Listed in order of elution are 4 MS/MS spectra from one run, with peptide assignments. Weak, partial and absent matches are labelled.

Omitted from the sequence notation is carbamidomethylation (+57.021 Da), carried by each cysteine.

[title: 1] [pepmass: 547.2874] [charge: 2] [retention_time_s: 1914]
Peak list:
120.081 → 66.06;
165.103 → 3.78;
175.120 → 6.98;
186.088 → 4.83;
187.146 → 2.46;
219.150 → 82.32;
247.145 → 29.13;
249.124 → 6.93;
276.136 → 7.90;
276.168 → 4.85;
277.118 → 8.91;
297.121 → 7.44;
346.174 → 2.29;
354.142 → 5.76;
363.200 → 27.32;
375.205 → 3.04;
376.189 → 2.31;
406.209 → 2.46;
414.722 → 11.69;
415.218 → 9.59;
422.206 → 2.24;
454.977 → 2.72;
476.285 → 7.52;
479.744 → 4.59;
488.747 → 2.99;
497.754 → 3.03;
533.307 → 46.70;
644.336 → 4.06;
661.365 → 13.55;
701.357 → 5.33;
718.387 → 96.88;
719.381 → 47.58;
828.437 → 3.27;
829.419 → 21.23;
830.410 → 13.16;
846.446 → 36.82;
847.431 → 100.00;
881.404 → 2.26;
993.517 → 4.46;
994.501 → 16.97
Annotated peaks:
imm F 120.081
y1 175.120
internal GQ 186.088
a2 219.150
b2 247.145
internal FQ(+0.98)-CO 249.124
y2 276.168
internal FQ(+0.98) 277.118
y3-NH3 346.174
y3 363.200
b3 376.189
y8-H2O++ 415.218
y4 476.285
y9-H2O++ 488.747
y9++ 497.754
y5 533.307
y6-NH3 644.336
y6 661.365
y7-NH3 701.357
y7 718.387
y8-H2O 829.419
y8-NH3 830.410
y8 847.431
y9 994.501
Peptide call: VFQ(+0.98)GQGLSTR
Assignment confidence: very strong, 98%
Calculated monoisotopic mass: 1092.5564 Da | Mass error: +3.5 ppm | Explained intensity: 80% | Order not shown by the fragments: none

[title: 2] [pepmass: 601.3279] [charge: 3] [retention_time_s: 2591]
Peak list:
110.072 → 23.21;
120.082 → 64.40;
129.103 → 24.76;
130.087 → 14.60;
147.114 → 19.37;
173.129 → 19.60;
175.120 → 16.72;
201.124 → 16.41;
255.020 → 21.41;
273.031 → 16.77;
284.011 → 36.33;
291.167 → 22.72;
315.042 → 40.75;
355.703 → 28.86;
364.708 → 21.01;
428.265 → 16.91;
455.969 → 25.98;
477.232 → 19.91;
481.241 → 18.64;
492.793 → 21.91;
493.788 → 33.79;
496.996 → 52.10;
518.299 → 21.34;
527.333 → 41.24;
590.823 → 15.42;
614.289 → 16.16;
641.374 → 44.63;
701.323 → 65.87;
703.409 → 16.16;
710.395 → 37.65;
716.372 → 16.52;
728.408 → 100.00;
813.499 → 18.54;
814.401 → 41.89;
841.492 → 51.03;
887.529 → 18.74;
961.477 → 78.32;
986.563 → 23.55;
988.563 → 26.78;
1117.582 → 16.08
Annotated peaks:
imm H 110.072
imm F 120.082
y1-H2O 129.103
y1-NH3 130.087
y1 147.114
internal LS-CO 173.129
internal LS 201.124
b7-H2O++ 355.703
b7++ 364.708
b4 428.265
y4 477.232
y8++ 481.241
b5 527.333
y5 614.289
b6 641.374
y6 701.323
b7-H2O 710.395
b7 728.408
a8 813.499
y7 814.401
b8 841.492
y8 961.477
b9 988.563
Peptide call: RLSAVNSIFLSHN(+0.98)NTK
Assignment confidence: moderate, 80%
Competing matches: RLSAVNSIFLSHNN(+0.98)TK [very weak, 15%]
These differ only in where the modification sits.

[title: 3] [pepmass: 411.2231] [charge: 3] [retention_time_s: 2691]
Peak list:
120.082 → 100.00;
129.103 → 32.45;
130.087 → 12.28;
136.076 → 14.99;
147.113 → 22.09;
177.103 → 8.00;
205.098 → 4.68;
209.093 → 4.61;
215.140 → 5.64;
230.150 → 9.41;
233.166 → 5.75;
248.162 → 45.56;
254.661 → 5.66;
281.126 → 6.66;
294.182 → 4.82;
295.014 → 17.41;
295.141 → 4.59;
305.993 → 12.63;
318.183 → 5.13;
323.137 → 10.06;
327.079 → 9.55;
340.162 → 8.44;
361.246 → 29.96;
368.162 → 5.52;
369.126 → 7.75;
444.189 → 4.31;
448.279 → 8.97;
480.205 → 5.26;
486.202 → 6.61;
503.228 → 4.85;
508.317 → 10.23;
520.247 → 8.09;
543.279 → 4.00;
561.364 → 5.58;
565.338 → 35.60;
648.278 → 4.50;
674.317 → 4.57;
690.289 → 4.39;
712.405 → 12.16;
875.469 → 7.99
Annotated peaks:
imm F 120.082
y1-H2O 129.103
y1-NH3 130.087
imm Y 136.076
y1 147.113
internal FG-CO 177.103
internal FG 205.098
internal IT 215.140
y2-H2O 230.150
y2 248.162
y4++ 254.661
internal GFI 318.183
b3-NH3 340.162
y3 361.246
internal YFG 368.162
b4-NH3 503.228
y4 508.317
b9++ 543.279
y5 565.338
y6 712.405
y7 875.469
Peptide call: NNKYFGFITK
Assignment confidence: very strong, 99%
Calculated monoisotopic mass: 1230.6397 Da | Mass error: +6.3 ppm | Explained intensity: 74% | Order not shown by the fragments: N1-K3

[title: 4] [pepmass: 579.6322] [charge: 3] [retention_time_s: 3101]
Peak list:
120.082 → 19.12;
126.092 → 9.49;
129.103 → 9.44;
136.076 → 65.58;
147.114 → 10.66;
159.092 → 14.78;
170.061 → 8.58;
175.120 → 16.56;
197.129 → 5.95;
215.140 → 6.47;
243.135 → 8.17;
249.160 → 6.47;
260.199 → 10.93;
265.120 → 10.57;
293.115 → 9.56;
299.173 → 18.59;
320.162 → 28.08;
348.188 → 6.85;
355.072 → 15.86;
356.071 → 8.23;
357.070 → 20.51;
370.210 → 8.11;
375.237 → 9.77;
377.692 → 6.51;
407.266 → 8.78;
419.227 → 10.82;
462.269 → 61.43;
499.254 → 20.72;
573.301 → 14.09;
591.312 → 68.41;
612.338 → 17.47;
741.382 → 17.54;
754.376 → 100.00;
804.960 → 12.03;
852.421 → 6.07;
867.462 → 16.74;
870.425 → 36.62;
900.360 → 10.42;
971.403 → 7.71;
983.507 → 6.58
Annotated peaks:
imm Y 136.076
y1 175.120
internal EL-CO 215.140
internal EL 243.135
internal YE-CO 265.120
internal YE 293.115
b2 299.173
b3 370.210
y3 375.237
y6++ 377.692
y4 462.269
b4 499.254
y5-H2O 573.301
y5 591.312
b5 612.338
b6 741.382
y6 754.376
b7-H2O 852.421
y7 867.462
b7 870.425
b8 983.507
Peptide call: (+42.01)-KQAELEEIYESSIR
Assignment confidence: very strong, 99%
Calculated monoisotopic mass: 1735.8628 Da | Mass error: +6.9 ppm | Explained intensity: 70% | Order not shown by the fragments: K1-Q2, S12-I13

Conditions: The sample was obtained from Homo sapiens. The digest was prepared with trypsin. Which fragmentation method? HCD.